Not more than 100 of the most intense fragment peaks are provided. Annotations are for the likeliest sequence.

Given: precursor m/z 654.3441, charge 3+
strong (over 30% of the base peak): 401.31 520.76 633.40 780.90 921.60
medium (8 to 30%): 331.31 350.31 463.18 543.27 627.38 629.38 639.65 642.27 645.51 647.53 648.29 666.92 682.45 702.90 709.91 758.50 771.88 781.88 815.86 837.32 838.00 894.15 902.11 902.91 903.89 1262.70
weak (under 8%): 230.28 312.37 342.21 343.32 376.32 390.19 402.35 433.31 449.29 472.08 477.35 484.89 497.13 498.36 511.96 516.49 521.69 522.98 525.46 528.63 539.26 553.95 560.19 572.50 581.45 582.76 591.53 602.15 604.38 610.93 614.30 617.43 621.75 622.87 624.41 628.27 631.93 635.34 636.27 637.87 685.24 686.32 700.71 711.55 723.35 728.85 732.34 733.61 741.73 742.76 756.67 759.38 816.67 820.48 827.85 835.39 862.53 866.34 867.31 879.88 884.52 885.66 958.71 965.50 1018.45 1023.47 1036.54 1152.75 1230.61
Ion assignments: {"401.31": "y3", "629.38": "y5", "758.50": "y6", "921.60": "y7", "1036.54": "y8", "1262.70": "y10", "631.93": "y10++", "709.91": "y11++", "815.86": "y13++", "331.31": "b1", "543.27": "b3", "350.31": "b4++", "463.18": "b6++", "520.76": "b7++", "666.92": "b9++", "780.90": "b11++", "837.32": "b12++", "894.15": "b13++", "682.45": "b4-NH3", "771.88": "b11-H2O++", "648.29": "precursor-H2O+++", "402.35": "y3 M+1", "759.38": "y6 M+1"}
Top candidate: [TMT6plex]-TPDRPEDYELDLIR 99%
Chemical formula: C83[13C]4H138N21[15N]O29; Calculated monoisotopic mass: 1960.0105 Da; Mass error: +0.0 ppm; From protein: WWE domain-containing protein (PAPYR_11311, A0ABQ8U887); Location: 143-156; Taxon: Paratrimastix pyriformis; Precursor neutral mass: 1960.010 Da

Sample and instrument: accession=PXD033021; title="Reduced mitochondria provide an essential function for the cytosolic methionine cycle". The sample comes from Paratrimastix pyriformis. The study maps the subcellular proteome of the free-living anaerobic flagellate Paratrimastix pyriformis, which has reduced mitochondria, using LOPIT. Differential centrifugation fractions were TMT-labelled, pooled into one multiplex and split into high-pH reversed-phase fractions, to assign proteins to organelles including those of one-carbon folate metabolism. The sample: material: cells; tmt channels: differential centrifugation subcellular fractions (LOPIT). Protein cleavage by trypsin. Mass spectrometer: Orbitrap Fusion. Fragmentation method: CID. Fragment tolerance: 0.5 m/z.